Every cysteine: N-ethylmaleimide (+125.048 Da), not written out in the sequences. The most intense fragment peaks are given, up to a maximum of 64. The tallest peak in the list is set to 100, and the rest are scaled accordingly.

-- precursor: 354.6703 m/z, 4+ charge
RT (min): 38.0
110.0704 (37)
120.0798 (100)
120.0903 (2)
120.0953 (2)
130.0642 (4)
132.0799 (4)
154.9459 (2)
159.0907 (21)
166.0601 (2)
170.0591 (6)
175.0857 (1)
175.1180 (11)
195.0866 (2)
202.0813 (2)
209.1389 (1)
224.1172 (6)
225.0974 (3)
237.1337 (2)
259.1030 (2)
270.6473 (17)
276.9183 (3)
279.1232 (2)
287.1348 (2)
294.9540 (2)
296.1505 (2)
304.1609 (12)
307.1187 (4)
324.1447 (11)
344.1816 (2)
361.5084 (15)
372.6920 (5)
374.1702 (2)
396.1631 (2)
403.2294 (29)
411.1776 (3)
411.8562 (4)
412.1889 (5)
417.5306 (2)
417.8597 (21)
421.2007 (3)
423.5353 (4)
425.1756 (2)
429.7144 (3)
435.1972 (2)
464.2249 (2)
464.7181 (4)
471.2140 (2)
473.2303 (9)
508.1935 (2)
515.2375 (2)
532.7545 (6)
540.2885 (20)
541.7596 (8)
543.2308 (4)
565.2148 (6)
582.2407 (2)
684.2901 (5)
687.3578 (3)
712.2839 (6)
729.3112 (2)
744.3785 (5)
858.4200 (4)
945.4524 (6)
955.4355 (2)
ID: FWHSNGFHVER
Estimated probability: 99%
Mods: none
Elemental formula: C66H86N20O16
Bond coverage: 10 of 10
Precursor neutral mass: 1414.652 Da
Identified fragments:
110.0704 (37) [imm H]
120.0798 (100) [imm F]
120.0903 (2) [?]
120.0953 (2) [?]
130.0642 (4) [?]
132.0799 (4) [?]
154.9459 (2) [?]
159.0907 (21) [imm W]
166.0601 (2) [?]
170.0591 (6) [?]
175.0857 (1) [?]
175.1180 (11) [y1]
195.0866 (2) [?]
202.0813 (2) [int(SN)]
209.1389 (1) [int(HV-CO)]
224.1172 (6) [?]
225.0974 (3) [int(HS)]
237.1337 (2) [int(HV)]
259.1030 (2) [int(SNG)]
270.6473 (17) [y4^2]
276.9183 (3) [?]
279.1232 (2) [?]
287.1348 (2) [y2-NH3]
294.9540 (2) [?]
296.1505 (2) [int(WH-CO)]
304.1609 (12) [y2]
307.1187 (4) [?]
324.1447 (11) [int(WH)]
344.1816 (2) [y5^2]
361.5084 (15) [y9^3]
372.6920 (5) [y6^2]
374.1702 (2) [?]
396.1631 (2) [int(HSNG)]
403.2294 (29) [y3]
411.1776 (3) [int(WHS)]
411.8562 (4) [?]
412.1889 (5) [?]
417.5306 (2) [?]
417.8597 (21) [?]
421.2007 (3) [y7-NH3^2]
423.5353 (4) [y10^3]
425.1756 (2) [?]
429.7144 (3) [y7^2]
435.1972 (2) [?]
464.2249 (2) [y8-H2O^2]
464.7181 (4) [y8-NH3^2]
471.2140 (2) [b3]
473.2303 (9) [y8^2]
508.1935 (2) [?]
515.2375 (2) [?]
532.7545 (6) [y9-H2O^2]
540.2885 (20) [y4]
541.7596 (8) [y9^2]
543.2308 (4) [?]
565.2148 (6) [?]
582.2407 (2) [?]
684.2901 (5) [?]
687.3578 (3) [y5]
712.2839 (6) [b6-NH3]
729.3112 (2) [b6]
744.3785 (5) [y6]
858.4200 (4) [y7]
945.4524 (6) [y8]
955.4355 (2) [?]

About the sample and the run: Organisms in this study: Yarrowia lipolytica and Rhodotorula toruloides. Conditions of this sample: strain: IFO0880; material: cells; method: label-free data-dependent acquisition, Orbitrap Fusion Lumos. The protein sample was treated with trypsin for digestion. The method of fragmentation was HCD.